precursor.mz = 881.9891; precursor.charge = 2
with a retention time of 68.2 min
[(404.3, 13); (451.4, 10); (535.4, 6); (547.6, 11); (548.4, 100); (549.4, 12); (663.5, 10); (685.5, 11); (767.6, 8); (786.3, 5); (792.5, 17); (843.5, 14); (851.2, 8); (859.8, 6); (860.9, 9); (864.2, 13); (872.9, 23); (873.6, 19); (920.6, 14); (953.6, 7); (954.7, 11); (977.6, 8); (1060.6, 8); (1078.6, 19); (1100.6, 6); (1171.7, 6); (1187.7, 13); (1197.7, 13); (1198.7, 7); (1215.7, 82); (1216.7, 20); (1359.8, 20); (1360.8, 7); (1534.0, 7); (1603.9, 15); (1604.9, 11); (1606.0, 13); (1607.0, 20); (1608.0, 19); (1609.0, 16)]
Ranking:
#1 [+304.2071]-VMQEQGTHPK[+304.2071]: 99%
Elemental formula: C64[13C]14H129N17[15N]4O22S
Precursor mass error: -3.2 ppm
Share of listed intensity explained: 69%
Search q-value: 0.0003
Taxon: Homo sapiens
Peak identities:
404.3 b_1
451.4 y_1
535.4 b_2
548.4 y_2
549.4 y_2 isotope
663.5 b_3
685.5 y_3
792.5 b_4
843.5 y_5
872.9 precursor-18^2+
920.6 b_5
953.6 y_6-18
954.7 y_6-17
977.6 b_6
1060.6 b_7-18
1078.6 b_7
1100.6 y_7
1187.7 a_8
1197.7 b_8-18
1215.7 b_8
1216.7 b_8 isotope
1359.8 y_9
1360.8 y_9 isotope

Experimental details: Sample species: Homo sapiens. The sample: strain: HEK293A; material: cells; extract: streptavidin pulldown of biotinylated proteins; multiplexed conditions: Galphaq(Q209L)-TurboID, Galphaq(wild type)-TurboID, TurboID-CaaX control. Proteolysis was carried out with trypsin. The spectra come from Orbitrap Fusion, and fragmentation was by CID. The fragment scans are low resolution (about ±0.5 m/z).